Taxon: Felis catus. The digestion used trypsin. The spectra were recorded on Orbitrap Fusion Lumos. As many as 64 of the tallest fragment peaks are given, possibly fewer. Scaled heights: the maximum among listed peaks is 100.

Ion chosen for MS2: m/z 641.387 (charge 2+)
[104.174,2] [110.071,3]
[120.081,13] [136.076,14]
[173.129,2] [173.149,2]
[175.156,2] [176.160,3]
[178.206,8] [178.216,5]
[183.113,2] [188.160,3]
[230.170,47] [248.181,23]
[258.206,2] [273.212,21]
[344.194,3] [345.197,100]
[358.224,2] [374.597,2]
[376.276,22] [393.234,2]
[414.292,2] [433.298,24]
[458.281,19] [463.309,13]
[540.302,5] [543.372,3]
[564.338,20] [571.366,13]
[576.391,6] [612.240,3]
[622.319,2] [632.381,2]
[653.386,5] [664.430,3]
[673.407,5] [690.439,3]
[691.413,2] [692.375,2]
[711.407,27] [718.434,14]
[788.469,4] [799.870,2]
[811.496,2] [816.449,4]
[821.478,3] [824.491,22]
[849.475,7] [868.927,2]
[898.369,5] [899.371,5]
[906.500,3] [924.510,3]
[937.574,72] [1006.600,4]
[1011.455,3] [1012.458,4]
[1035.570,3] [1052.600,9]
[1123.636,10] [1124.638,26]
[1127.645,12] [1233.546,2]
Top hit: (tmt)-N(deam)ILFMGK(tmt) (0.99)
Intensity explained: 62%; Backbone bonds with an ion: 6 of 6; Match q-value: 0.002
Ions assigned:
[104.174,2][unassigned] [110.071,3][unassigned]
[120.081,13][imm(F)] [136.076,14][unassigned]
[173.129,2][unassigned] [173.149,2][unassigned]
[175.156,2][unassigned] [176.160,3][unassigned]
[178.206,8][unassigned] [178.216,5][unassigned]
[183.113,2][unassigned] [188.160,3][unassigned]
[230.170,47][whole tag] [248.181,23][unassigned]
[258.206,2][unassigned] [273.212,21][unassigned]
[344.194,3][unassigned] [345.197,100][b1]
[358.224,2][unassigned] [374.597,2][unassigned]
[376.276,22][y1] [393.234,2][unassigned]
[414.292,2][unassigned] [433.298,24][y2]
[458.281,19][b2] [463.309,13][unassigned]
[540.302,5][unassigned] [543.372,3][a3]
[564.338,20][y3] [571.366,13][b3]
[576.391,6][unassigned] [612.240,3][unassigned]
[622.319,2][unassigned] [632.381,2][precursor-H2O(2+)]
[653.386,5][unassigned] [664.430,3][unassigned]
[673.407,5][unassigned] [690.439,3][a4]
[691.413,2][unassigned] [692.375,2][unassigned]
[711.407,27][y4] [718.434,14][b4]
[788.469,4][unassigned] [799.870,2][unassigned]
[811.496,2][unassigned] [816.449,4][unassigned]
[821.478,3][a5] [824.491,22][y5]
[849.475,7][b5] [868.927,2][unassigned]
[898.369,5][unassigned] [899.371,5][unassigned]
[906.500,3][b6] [924.510,3][unassigned]
[937.574,72][y6] [1006.600,4][unassigned]
[1011.455,3][unassigned] [1012.458,4][unassigned]
[1035.570,3][unassigned] [1052.600,9][unassigned]
[1123.636,10][unassigned] [1124.638,26][unassigned]
[1127.645,12][unassigned] [1233.546,2][unassigned]